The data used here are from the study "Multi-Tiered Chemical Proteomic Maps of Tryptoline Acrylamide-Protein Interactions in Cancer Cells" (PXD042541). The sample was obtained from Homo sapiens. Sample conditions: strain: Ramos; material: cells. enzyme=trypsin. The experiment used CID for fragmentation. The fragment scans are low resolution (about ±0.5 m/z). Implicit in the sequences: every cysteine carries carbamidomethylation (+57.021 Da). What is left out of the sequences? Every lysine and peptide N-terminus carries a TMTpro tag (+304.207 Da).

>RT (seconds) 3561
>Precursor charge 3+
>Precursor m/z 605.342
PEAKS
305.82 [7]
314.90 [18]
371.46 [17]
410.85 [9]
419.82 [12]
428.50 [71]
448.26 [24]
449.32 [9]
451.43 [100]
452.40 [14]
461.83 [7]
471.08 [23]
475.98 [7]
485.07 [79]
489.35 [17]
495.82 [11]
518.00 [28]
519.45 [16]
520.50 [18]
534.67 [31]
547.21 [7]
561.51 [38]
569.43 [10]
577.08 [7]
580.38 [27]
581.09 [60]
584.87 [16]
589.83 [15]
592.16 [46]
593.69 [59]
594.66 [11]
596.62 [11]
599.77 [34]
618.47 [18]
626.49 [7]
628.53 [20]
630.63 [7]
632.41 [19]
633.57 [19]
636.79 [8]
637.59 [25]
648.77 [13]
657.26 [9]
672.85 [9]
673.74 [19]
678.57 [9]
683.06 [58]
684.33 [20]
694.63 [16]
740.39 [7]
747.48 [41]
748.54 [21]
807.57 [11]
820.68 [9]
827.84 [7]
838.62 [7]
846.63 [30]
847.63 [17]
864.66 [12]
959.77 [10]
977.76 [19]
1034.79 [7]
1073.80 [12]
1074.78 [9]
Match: VSHLNLVDLAGSER
Confidence: 99%
Modifications: only the fixed ones | Backbone bonds with an ion: 9 of 13 | From protein: Centromere-associated protein E (CENPE, Q02224) | Location: 228-241 | Organism: Homo sapiens | Measured neutral mass: 1813.004 Da | Residues whose order the peaks leave open: V1-H3, G11-E13
Fragment matches:
b3(2+) 314.90
b4(2+) 371.46
b5(2+) 428.50
y4 448.26
y4+i 449.32
b6(2+) 485.07
y5 519.45
b7(2+) 534.67
b8(2+) 592.16
y11(2+) 593.69
precursor-H2O(3+) 599.77
b3 628.53
y6 632.41
b9(2+) 648.77
b10(2+) 684.33
y7 747.48
y7+i 748.54
b13(2+) 820.68
b5-NH3 838.62
y8 846.63
y8+i 847.63
y9 959.77
y10 1073.80
y10+i 1074.78